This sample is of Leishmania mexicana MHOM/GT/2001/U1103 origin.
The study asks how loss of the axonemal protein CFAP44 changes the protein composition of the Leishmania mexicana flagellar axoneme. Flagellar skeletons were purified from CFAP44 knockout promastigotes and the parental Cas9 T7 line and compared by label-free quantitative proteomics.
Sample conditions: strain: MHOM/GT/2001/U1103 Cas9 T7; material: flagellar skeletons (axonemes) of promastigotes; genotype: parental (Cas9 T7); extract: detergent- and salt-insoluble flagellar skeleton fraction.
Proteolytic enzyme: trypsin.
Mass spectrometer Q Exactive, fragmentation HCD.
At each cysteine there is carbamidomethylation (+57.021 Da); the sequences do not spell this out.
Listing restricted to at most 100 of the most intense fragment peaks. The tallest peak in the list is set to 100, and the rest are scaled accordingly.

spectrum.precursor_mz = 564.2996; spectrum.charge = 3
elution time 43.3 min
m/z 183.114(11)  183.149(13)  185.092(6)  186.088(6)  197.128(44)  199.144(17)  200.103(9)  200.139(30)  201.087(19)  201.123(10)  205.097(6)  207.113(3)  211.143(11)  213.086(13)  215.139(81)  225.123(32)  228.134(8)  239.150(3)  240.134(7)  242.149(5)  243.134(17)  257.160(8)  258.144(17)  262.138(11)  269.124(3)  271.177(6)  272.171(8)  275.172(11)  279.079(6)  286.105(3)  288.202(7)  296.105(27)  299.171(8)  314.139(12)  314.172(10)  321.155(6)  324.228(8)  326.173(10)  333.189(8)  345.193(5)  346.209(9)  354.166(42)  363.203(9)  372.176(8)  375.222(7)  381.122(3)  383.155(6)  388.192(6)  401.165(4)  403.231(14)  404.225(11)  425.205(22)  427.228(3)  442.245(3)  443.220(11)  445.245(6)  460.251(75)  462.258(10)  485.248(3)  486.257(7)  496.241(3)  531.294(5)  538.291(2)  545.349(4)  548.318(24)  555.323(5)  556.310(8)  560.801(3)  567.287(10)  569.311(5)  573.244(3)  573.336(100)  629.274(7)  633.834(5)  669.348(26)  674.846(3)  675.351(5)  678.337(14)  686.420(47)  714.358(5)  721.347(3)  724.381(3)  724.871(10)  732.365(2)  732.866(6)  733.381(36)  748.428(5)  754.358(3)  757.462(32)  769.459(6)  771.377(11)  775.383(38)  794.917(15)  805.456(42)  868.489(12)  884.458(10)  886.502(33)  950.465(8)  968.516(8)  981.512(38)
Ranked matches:
  KYAPLLTEPDTSLDK	99%
PTMs: none | Molecular formula: C76H123N17O26 | Monoisotopic mass: 1689.8825 Da | Precursor error: -3.3 ppm | Share of listed intensity explained: 27% | Bonds covered: 9 of 14 | Measured neutral mass: 1689.877 Da | Order taken from the database: K1-A3, T7-E8, D10-T11, D14-K15
Fragment matches: b5+ 573.336, b4+ 460.251, b6+ 686.420, y7+ 775.383, y6+ 678.337, b4-NH3+ 443.220, y2+ 262.138, y4+ 462.258, b3+ 363.203, int PLL 324.228, b5-NH3+ 556.310, int PDTSLD 629.274, y3+ 375.222, b7-H2O+ 769.459, y7++ 388.192, int YAPL 445.245, b3-H2O+ 345.193, b5-H2O+ 555.323, int PDTS 401.165, b4-H2O+ 442.245
Further peaks fit a co-eluting peptide: NLQAERPLGFYASAR [z=3] - b2+ 228.134, y3+ 333.189, y4+ 404.225, b4+ 427.228, y5+ 567.287, y6+ 714.358, y7+ 771.377, y8+ 884.458, y9+ 981.512